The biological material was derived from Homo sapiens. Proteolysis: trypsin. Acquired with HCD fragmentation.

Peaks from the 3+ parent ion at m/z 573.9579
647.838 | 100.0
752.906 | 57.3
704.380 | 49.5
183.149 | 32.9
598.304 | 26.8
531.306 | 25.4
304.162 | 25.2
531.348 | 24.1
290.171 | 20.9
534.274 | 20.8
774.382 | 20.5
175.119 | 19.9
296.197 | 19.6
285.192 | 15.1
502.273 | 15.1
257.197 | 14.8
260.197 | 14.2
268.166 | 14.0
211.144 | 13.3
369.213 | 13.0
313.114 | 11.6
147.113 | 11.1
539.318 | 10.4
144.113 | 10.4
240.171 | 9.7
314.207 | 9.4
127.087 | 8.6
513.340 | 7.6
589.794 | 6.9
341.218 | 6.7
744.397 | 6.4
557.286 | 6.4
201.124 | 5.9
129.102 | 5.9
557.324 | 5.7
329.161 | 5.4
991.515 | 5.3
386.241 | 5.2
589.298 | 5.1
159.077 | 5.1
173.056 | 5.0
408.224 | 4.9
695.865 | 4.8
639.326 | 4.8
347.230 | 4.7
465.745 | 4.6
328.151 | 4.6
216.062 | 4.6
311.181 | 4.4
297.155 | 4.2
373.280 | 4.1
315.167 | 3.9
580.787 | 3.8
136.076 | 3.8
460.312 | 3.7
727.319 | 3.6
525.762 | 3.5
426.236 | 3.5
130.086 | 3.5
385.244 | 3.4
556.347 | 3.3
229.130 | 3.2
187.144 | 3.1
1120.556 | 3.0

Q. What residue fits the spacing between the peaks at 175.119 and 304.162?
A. The step is 129.043; glutamate (E) has residue mass 129.043 and matches it.

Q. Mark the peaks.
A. y_10²⁺ at 647.84; y_12²⁺ at 752.91; y_11²⁺ at 704.38; internal PI-CO at 183.15; y_9²⁺ at 598.30; y_2 at 304.16; y_8²⁺ at 534.27; y_6 at 774.38; y_1 at 175.12; y_12³⁺ at 502.27; internal PI at 211.14; b_3 at 313.11; y_9-NH3²⁺ at 589.79; internal IVQ at 341.22; y_12-NH3²⁺ at 744.40; y_9-H2O²⁺ at 589.30; y_11-NH3²⁺ at 695.87; y_10-NH3²⁺ at 639.33; y_7²⁺ at 465.75; b_2 at 216.06; y_8-NH3²⁺ at 525.76

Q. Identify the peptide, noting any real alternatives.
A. (+43.01)-GDPIVQHRPMLEER, 99%